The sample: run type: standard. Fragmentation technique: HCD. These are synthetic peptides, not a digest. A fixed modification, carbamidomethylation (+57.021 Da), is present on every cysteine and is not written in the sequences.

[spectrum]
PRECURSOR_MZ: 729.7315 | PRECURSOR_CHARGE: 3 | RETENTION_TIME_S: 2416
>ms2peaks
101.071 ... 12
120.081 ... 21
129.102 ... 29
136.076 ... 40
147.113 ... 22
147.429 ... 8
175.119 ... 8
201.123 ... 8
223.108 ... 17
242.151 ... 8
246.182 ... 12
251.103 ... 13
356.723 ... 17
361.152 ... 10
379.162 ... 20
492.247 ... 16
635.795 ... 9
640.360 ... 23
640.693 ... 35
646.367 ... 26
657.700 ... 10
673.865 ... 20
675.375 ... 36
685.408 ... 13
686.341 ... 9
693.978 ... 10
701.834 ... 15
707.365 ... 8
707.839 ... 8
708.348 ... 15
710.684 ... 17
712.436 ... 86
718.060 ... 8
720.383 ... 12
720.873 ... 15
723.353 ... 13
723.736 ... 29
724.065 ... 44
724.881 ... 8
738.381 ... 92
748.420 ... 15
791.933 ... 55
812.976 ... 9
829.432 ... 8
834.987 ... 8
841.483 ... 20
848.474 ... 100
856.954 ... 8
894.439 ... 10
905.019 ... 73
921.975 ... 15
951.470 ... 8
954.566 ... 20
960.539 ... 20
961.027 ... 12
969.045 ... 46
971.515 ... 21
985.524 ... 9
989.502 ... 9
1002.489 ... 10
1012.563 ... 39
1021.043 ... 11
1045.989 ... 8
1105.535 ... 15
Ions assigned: 147.113 is y1; 246.182 is y2; 712.436 is y7; 356.723 is y7++; 841.483 is y8; 954.566 is y9; 748.420 is y13++; 791.933 is y14++; 848.474 is y15++; 905.019 is y16++; 969.045 is y17++; 646.367 is y17+++; 1012.563 is y18++; 675.375 is y18+++; 251.103 is b2; 379.162 is b3; 492.247 is b4; 829.432 is b7; 1105.535 is b9; 673.865 is b11++; 738.381 is b12++; 921.975 is b16++; 971.515 is b17++; 1021.043 is b18++; 129.102 is y1-H2O; 960.539 is y17-NH3++; 361.152 is b3-H2O; 223.108 is a2; 723.736 is precursor-H2O+++; 724.065 is precursor-NH3+++; 201.123 is internal LS; 242.151 is internal QI; 101.071 is Imm-Q; 120.081 is Imm-F; 136.076 is Imm-Y
Sequences that fit:
* YSQILSHFEKLEPQAAVVK (almost certain)
Elemental formula: C101H159N25O29 | Precursor mass error: -0.4 ppm | Bonds covered: 14 of 18 | Observed mass: 2186.173 Da | Stretches of unproven order: F8-E9, P13-A16